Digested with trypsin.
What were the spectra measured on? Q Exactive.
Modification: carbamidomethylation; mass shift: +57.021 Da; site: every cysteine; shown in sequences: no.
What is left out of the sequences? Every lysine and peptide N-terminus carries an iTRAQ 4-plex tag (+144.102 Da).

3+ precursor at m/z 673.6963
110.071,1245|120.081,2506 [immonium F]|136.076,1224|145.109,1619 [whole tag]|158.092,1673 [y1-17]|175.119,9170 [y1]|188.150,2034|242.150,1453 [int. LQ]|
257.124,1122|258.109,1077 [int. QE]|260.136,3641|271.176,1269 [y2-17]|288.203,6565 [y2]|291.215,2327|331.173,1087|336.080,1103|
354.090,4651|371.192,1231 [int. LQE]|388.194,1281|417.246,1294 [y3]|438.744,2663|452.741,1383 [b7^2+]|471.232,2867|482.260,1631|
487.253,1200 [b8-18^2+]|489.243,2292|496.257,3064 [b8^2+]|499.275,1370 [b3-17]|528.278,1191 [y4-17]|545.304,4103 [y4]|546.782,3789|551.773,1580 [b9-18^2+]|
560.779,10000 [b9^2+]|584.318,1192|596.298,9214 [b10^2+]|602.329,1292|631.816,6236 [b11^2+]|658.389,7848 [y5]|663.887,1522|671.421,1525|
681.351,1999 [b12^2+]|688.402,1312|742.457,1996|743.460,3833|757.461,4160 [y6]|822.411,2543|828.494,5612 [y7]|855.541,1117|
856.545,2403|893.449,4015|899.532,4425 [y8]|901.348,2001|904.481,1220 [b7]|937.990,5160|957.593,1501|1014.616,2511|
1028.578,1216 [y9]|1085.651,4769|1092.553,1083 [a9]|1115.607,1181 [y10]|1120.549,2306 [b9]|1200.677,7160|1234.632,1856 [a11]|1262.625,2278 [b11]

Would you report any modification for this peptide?
None to report.

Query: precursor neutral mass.
Mass (neutral) 2018.067 Da, computed as (m/z − 1.00728) × 3.

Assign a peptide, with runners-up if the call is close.
SQRPSGFSEAAVLQEIR, 0.99

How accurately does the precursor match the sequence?
The error is +0.2 ppm, given a calculated m/z of 673.6962.

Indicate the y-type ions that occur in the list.
y1, y2, y3, y4, y5, y6, y7, y8, y9 and y10.